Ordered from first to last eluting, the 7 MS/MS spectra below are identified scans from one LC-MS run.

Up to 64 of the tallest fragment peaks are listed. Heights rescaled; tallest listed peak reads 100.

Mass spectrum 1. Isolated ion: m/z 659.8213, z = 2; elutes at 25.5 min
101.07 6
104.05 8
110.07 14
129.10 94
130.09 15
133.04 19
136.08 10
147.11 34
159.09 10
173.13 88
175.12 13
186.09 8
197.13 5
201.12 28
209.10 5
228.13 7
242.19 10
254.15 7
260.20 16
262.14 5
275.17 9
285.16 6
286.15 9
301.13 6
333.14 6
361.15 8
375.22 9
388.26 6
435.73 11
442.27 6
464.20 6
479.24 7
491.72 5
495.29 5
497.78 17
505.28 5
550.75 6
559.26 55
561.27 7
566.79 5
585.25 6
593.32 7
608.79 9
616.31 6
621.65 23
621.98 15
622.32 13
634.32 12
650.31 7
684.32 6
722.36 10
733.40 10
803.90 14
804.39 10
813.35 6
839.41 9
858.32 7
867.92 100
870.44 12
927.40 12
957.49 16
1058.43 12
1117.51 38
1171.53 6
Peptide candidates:
  TVC[+57.0215]SHVENMLK via the M+1 peak, 0.99
Interpreted peaks:
- Imm-M, 104.05
- Imm-H, 110.07
- y1-H2O, 129.10
- y1-NH3, 130.09
- Imm-C(cam), 133.04
- y1, 147.11
- a2, 173.13
- b2, 201.12
- y2-H2O, 242.19
- y2, 260.20
- b3, 361.15
- y7++, 435.73
- b8++, 464.20
- y8++, 479.24
- y4, 505.28
- y9-NH3++, 550.75
- y9++, 559.26
- b5, 585.25
- y10++, 608.79
- y5-H2O, 616.31
- y5, 634.32
- precursor-H2O++, 650.31
- b6, 684.32
- y6, 733.40
- b7, 813.35
- y7, 870.44
- b8, 927.40
- y8, 957.49
- b9, 1058.43
- y9, 1117.51
- b10, 1171.53

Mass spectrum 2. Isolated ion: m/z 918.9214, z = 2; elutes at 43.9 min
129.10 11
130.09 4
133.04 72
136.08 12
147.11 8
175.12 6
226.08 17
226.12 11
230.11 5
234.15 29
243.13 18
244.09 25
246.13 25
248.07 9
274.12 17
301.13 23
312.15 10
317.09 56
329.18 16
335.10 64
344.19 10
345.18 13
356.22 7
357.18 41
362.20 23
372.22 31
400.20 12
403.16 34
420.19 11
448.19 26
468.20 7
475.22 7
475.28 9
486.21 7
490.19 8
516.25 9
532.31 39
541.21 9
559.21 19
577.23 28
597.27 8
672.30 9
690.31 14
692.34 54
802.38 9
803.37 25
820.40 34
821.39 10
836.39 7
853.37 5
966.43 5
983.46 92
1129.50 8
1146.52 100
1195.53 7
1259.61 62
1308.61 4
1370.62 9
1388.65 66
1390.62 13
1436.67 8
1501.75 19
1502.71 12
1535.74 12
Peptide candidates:
  SSC[+57.0215]IELYYQC[+57.0215]GLQSK via the M+1 peak, 0.99
Interpreted peaks:
- y1-H2O, 129.10
- y1-NH3, 130.09
- Imm-C(cam), 133.04
- Imm-Y, 136.08
- y1, 147.11
- y2, 234.15
- internal IE, 243.13
- internal C[+57.0215]I-CO, 246.13
- internal SC[+57.0215], 248.07
- internal C[+57.0215]I, 274.12
- b3-H2O, 317.09
- internal LQS, 329.18
- b3, 335.10
- y3-H2O, 344.19
- y3-NH3, 345.18
- internal IEL, 356.22
- y3, 362.20
- internal C[+57.0215]IE, 403.16
- a4, 420.19
- b4, 448.19
- y4, 475.28
- internal SC[+57.0215]IE, 490.19
- internal C[+57.0215]IEL, 516.25
- y5, 532.31
- b5-H2O, 559.21
- b5, 577.23
- b6-H2O, 672.30
- b6, 690.31
- y6, 692.34
- y7-H2O, 802.38
- y7-NH3, 803.37
- y7, 820.40
- b7, 853.37
- y8-NH3, 966.43
- y8, 983.46
- y9-NH3, 1129.50
- y9, 1146.52
- y10, 1259.61
- y11, 1388.65
- y12, 1501.75

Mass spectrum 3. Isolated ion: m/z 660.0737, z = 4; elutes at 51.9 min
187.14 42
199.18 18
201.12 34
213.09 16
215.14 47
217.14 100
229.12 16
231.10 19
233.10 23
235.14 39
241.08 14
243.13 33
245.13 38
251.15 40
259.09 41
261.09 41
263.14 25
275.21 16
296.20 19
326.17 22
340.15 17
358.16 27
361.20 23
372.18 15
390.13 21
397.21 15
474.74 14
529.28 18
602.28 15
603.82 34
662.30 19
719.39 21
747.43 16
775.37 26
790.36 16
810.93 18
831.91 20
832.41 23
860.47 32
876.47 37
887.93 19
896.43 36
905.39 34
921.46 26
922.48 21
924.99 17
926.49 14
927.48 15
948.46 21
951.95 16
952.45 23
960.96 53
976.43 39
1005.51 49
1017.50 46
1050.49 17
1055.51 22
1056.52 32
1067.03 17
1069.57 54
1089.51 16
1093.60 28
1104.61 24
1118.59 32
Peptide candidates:
  LMEEVLEELNKEQESDSEDIKK via the M+2 peak, 0.99
Interpreted peaks:
- a2, 217.14
- b2, 245.13
- y2, 275.21
- internal EEV-H2O, 340.15
- internal EEV, 358.16
- internal LEE, 372.18
- internal MEE, 390.13
- b5, 602.28
- y6, 719.39
- y13++, 775.37
- y14++, 831.91
- y14++ isotope, 832.41
- y15-NH3++, 887.93
- y15++, 896.43
- y8, 921.46
- y16-H2O++, 951.95
- y16-NH3++, 952.45
- y16++, 960.96
- y17++, 1017.50
- y9, 1050.49
- y18++, 1067.03

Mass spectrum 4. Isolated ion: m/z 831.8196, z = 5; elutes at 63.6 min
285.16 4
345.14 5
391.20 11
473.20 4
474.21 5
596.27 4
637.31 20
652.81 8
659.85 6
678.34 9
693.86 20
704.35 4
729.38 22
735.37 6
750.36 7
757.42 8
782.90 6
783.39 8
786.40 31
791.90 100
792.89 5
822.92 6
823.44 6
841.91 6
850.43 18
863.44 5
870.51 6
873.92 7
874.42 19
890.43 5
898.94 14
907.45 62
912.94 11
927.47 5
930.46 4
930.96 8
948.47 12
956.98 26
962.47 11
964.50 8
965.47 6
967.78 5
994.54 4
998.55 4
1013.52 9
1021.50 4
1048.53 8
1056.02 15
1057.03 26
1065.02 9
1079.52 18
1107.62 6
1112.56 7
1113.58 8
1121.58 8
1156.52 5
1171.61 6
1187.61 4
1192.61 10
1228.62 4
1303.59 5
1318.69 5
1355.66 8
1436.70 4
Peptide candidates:
  GAESQTSAADIHKPSGIMFLSLVNQNALGC[+57.0215]WNTNRPLR via the M+1 peak, 0.90
Interpreted peaks:
- b4, 345.14
- b5, 473.20
- y10++, 637.31
- y11++, 693.86
- y12++, 729.38
- y13++, 786.40
- y14-NH3++, 841.91
- y14++, 850.43
- y15-NH3++, 898.94
- y15++, 907.45
- y16-NH3++, 948.47
- y16++, 956.98
- y17++, 1013.52
- b20++, 1021.50
- y18-NH3++, 1048.53
- b21-H2O++, 1056.02
- y18++, 1057.03
- b21++, 1065.02
- b22-H2O++, 1112.56
- y19++, 1113.58

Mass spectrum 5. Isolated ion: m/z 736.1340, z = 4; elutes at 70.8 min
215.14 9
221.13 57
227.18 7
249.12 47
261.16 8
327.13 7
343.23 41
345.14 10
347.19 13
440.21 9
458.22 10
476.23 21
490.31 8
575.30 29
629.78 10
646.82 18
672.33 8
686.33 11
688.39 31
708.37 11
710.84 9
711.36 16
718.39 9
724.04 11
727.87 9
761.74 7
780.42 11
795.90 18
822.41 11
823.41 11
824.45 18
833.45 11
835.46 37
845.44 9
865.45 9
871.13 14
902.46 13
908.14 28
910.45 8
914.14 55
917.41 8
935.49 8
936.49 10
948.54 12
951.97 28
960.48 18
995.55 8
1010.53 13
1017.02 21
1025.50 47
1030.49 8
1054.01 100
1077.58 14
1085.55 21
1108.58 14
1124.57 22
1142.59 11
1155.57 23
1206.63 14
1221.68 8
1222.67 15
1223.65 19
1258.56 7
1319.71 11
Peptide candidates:
  SIENTLLHLTEVGLGAHGENTYTFPVK via the M+1 peak, 0.98
Interpreted peaks:
- internal ENT-H2O, 327.13
- y3, 343.23
- internal ENT, 345.14
- internal IENT, 458.22
- y4, 490.31
- y11++, 646.82
- y13++, 710.84
- y20+++, 724.04
- y21+++, 761.74
- b15-H2O++, 780.42
- y15++, 795.90
- y16++, 845.44
- y24+++, 871.13
- y25+++, 914.14
- y18-NH3++, 951.97
- y18++, 960.48
- y19++, 1017.02
- y20++, 1085.55
- y10, 1155.57

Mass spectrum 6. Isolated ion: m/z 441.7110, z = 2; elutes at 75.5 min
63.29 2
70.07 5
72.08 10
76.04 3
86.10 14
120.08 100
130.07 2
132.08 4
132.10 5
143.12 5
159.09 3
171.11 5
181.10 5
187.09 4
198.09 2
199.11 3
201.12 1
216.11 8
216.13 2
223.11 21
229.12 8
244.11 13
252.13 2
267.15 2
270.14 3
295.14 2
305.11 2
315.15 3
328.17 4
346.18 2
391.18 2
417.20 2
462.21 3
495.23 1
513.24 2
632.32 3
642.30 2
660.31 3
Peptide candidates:
  GWAPTFFG, 0.98
Interpreted peaks:
- Imm-P, 70.07
- y1, 76.04
- Imm-F, 120.08
- Imm-W, 159.09
- internal PT-CO, 171.11
- internal PT-H2O, 181.10
- internal PT, 199.11
- a2, 216.11
- y2, 223.11
- b2, 244.11
- internal APT-H2O, 252.13
- internal FF-CO, 267.15
- internal APT, 270.14
- internal FF, 295.14
- b3, 315.15
- internal PTF-H2O, 328.17
- internal PTF, 346.18
- b5-H2O, 495.23
- b5, 513.24
- a6, 632.32
- b6-H2O, 642.30
- b6, 660.31

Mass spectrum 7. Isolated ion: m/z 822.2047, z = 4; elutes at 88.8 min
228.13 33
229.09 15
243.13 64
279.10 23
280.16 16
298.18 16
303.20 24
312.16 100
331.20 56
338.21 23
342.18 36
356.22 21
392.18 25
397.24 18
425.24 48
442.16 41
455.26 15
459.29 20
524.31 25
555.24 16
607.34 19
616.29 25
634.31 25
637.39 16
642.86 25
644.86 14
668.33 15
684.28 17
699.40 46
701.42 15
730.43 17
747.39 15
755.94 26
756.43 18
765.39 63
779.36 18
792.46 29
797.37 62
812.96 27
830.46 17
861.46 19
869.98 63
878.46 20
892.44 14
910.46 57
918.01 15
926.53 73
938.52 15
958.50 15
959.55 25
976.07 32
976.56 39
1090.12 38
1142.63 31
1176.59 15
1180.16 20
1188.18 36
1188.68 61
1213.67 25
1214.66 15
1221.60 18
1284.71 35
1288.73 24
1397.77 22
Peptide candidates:
  ELIYDYIPVDIVINNLLAAGFHAGLTKPSK via the M+1 peak, 0.99
Interpreted peaks:
- internal IN, 228.13
- internal NN, 229.09
- b2, 243.13
- internal YD, 279.10
- internal PVD, 312.16
- y3, 331.20
- b3-H2O, 338.21
- internal INN, 342.18
- b3, 356.22
- internal IYD, 392.18
- internal IPVD, 425.24
- internal YDY, 442.16
- internal INNL, 455.26
- y4, 459.29
- internal PVDIV, 524.31
- internal IYDY, 555.24
- y12++, 607.34
- b5-H2O, 616.29
- b5, 634.31
- internal PVDIVI, 637.39
- y13++, 642.86
- y14++, 699.40
- y15++, 755.94
- b6-H2O, 779.36
- y23+++, 792.46
- b6, 797.37
- y16++, 812.96
- y17-NH3++, 861.46
- y17++, 869.98
- b7-H2O, 892.44
- b7, 910.46
- y18-NH3++, 918.01
- y18++, 926.53
- y19++, 976.07
- y21++, 1090.12
- y11, 1142.63
- y23++, 1188.18
- y23++ isotope, 1188.68
- y12, 1213.67
- b10, 1221.60
- y13, 1284.71
- y14, 1397.77

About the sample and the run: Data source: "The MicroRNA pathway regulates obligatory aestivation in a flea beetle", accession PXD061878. The sample under study is from Psylliodes chrysocephalus. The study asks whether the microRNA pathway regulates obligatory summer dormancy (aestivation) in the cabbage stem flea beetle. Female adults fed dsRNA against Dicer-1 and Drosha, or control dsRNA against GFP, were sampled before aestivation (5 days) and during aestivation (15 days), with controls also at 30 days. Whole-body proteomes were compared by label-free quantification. The proteins underwent trypsin digestion. Acquisition: HCD on Q Exactive.